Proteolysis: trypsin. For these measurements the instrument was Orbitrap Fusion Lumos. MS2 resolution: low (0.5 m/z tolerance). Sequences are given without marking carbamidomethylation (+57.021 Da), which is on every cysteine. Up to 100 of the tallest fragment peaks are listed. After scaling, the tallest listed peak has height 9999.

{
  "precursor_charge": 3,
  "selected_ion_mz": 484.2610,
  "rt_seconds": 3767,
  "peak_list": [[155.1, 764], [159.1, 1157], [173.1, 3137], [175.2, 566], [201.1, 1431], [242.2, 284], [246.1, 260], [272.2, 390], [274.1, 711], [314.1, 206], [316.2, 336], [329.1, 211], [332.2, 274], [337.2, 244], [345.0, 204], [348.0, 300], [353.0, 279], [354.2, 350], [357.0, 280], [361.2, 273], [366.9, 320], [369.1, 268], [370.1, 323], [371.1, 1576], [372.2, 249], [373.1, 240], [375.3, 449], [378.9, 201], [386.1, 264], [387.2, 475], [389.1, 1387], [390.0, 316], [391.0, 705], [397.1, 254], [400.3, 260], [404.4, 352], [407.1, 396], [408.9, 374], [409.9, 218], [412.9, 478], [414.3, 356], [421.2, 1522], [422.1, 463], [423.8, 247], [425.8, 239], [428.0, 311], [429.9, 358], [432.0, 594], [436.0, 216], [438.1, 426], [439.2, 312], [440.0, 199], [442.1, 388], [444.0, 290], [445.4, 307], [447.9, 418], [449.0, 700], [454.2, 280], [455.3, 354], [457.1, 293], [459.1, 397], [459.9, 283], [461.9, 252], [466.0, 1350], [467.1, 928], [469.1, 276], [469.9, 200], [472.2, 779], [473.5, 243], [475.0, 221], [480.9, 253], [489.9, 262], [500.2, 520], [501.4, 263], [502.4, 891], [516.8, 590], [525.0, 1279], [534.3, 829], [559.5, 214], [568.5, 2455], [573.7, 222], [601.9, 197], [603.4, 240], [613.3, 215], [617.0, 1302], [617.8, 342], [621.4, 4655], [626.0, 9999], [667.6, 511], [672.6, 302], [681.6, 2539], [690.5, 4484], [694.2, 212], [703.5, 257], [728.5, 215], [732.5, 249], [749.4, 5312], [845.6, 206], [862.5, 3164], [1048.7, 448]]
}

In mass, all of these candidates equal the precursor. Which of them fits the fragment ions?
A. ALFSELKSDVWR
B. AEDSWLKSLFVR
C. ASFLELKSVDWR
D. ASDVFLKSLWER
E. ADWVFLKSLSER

B, which is AEDSWLKSLFVR.

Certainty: 99%
Ions assigned: y1 = 175.2, y2 = 274.1, y3 = 421.2, y4 = 534.3, y5 = 621.4, y6 = 749.4, y7 = 862.5, y8 = 1048.7, y8(2+) = 525.0, y9(2+) = 568.5, y10(2+) = 626.0, y11(2+) = 690.5, b2 = 201.1, b3 = 316.2, y5-H2O = 603.4, y10-H2O(2+) = 617.0, y11-H2O(2+) = 681.6, a2 = 173.1, imm W = 159.1, y3+i = 422.1